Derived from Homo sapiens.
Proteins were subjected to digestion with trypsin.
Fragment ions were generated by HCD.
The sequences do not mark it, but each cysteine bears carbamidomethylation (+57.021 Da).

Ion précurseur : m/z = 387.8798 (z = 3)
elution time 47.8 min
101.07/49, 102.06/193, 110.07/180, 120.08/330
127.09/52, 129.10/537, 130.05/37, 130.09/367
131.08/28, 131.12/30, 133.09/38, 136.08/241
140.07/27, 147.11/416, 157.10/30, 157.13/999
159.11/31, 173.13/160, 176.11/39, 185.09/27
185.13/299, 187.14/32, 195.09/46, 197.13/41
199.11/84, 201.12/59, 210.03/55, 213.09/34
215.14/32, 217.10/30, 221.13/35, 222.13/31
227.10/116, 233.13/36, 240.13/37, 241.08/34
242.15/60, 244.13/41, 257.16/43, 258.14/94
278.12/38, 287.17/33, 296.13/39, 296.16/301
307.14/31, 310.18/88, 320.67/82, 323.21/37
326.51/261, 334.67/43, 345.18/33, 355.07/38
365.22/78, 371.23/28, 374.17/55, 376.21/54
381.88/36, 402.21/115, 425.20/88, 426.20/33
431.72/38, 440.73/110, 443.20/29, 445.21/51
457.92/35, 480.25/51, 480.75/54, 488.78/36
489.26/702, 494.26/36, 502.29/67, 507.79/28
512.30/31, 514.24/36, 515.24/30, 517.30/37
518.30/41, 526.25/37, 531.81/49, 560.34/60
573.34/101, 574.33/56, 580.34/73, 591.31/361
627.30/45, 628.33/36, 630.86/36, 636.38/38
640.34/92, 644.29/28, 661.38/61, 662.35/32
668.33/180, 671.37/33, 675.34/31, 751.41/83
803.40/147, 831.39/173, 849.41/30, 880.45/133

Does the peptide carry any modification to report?
Negative.

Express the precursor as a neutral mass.
Using (m/z − 1.00728) × 3, the mass is 1160.618 Da.

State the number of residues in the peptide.
It contains 10 residues.

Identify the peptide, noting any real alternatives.
ALPEDRGLYK (firm, 99%)

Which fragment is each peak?
102.06 (imm E), 129.10 (y1-H2O), 130.09 (y1-NH3), 136.08 (imm Y), 147.11 (y1), 157.13 (a2), 185.13 (b2), 310.18 (y2), 326.51 (y8 3+), 376.21 (y6 2+), 381.88 (precursor-H2O 3+), 431.72 (y7-H2O 2+), 440.73 (y7 2+), 480.25 (y8-H2O 2+), 480.75 (y8-NH3 2+), 489.26 (y8 2+), 526.25 (b5), 636.38 (y5), 668.33 (int. PEDRGL), 751.41 (y6), 880.45 (y7)